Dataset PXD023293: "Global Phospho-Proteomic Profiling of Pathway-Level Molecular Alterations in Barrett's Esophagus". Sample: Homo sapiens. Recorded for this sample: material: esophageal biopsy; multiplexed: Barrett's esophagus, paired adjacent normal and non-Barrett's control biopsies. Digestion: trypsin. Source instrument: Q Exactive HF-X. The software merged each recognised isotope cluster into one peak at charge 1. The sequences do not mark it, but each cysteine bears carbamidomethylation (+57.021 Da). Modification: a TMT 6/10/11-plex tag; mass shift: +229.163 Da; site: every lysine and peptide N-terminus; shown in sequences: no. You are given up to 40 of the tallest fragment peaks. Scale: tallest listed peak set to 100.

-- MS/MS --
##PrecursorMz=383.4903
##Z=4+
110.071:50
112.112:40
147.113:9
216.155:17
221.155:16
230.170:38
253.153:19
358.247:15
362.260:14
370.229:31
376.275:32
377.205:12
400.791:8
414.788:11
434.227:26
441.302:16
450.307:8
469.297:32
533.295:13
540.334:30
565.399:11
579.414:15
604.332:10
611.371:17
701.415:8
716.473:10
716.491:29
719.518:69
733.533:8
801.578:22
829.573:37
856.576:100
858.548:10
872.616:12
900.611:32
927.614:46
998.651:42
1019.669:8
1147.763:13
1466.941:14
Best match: MTAHQKK
Estimated probability: 0.90
Formula: C59[13C]12H122N15[15N]3O16S; Mass error: +0.0 ppm; Share of listed intensity explained: 19%; Bond coverage: 3 of 6; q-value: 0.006; Protein: FK506-binding protein 15 (FKBP15, Q5T1M5); Residues: 659-665
Fragment matches: 376.275 [y1], 733.533 [y2], 998.651 [y4], 533.295 [b3], 110.071 [immonium H], 230.170 [whole tag]